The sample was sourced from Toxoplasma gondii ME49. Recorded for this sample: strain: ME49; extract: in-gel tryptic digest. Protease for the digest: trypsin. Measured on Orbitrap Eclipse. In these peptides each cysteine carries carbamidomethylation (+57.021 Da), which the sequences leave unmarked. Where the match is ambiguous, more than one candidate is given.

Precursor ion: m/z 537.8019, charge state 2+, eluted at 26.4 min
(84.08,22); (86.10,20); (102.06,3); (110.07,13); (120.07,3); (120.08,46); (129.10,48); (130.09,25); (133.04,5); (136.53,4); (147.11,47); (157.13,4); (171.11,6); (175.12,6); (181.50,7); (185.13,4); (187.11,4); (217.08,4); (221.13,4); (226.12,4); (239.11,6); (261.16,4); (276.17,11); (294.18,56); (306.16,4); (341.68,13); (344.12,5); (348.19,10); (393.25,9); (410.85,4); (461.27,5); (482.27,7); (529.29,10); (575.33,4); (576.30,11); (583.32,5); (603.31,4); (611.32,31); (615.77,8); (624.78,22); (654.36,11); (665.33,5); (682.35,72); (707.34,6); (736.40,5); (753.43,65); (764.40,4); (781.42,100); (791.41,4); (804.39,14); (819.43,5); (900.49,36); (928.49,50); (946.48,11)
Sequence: RVPEEAVFK (prob. 0.99)
Modifications: none | Elemental formula: C49H79N13O14 | Monoisotopic mass: 1073.5869 Da | Precursor error: +2.1 ppm | Measured neutral mass: 1073.589 Da | Order taken from the database: R1-V2, P3-E4
Matched peaks: [(84.08, "K-NH3 immonium"), (102.06, "E immonium"), (120.08, "F immonium"), (129.10, "y1-H2O+"), (130.09, "y1-NH3+"), (147.11, "y1+"), (171.11, "internal AV"), (276.17, "y2-H2O+"), (294.18, "y2+"), (306.16, "b5++"), (341.68, "b6++"), (393.25, "y3+"), (482.27, "b4+"), (529.29, "precursor-NH3++"), (576.30, "y5-NH3+"), (583.32, "a5+"), (611.32, "b5+"), (654.36, "a6+"), (682.35, "b6+"), (753.43, "a7+"), (764.40, "b7-NH3+"), (781.42, "b7+"), (819.43, "y7+"), (900.49, "a8+"), (928.49, "b8+")]